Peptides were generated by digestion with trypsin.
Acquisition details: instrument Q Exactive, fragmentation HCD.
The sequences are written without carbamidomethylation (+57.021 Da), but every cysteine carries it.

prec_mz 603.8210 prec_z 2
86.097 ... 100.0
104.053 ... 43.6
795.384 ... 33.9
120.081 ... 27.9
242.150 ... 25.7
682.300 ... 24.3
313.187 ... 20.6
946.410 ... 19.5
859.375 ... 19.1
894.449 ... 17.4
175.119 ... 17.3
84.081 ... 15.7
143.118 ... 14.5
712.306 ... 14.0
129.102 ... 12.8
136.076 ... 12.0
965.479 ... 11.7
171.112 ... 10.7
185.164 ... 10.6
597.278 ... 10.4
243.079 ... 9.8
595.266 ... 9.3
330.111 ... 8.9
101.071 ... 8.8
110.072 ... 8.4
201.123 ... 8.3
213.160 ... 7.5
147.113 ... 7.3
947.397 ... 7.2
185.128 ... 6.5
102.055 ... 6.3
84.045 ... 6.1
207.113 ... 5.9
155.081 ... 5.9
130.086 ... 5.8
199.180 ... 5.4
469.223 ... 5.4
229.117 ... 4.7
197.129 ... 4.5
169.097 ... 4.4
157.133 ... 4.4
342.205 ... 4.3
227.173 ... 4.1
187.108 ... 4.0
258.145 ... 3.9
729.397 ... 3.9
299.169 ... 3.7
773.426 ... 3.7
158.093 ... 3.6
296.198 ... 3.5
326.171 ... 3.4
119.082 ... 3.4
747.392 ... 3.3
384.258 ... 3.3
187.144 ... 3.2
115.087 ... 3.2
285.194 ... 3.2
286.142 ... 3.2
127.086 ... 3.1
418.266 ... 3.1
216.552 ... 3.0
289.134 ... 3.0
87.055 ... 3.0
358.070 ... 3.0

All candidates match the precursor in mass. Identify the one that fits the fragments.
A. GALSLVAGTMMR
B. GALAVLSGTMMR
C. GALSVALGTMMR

Which one? B, GALAVLSGTMMR.

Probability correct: 99%
Matched peaks:
86.097: immonium L/I
104.053: immonium M
795.384: y7
242.150: b3
682.300: y6
313.187: b4
894.449: y8
175.119: y1
143.118: int(AV-28)
171.112: int(AV)
185.164: int(VL-28)
595.266: y5
101.071: a2
201.123: int(LS)
213.160: int(VL)
185.128: int(AL)
157.133: int(AL-28)
258.145: int(LSG)
158.093: y1-17
285.194: a4
289.134: y2-17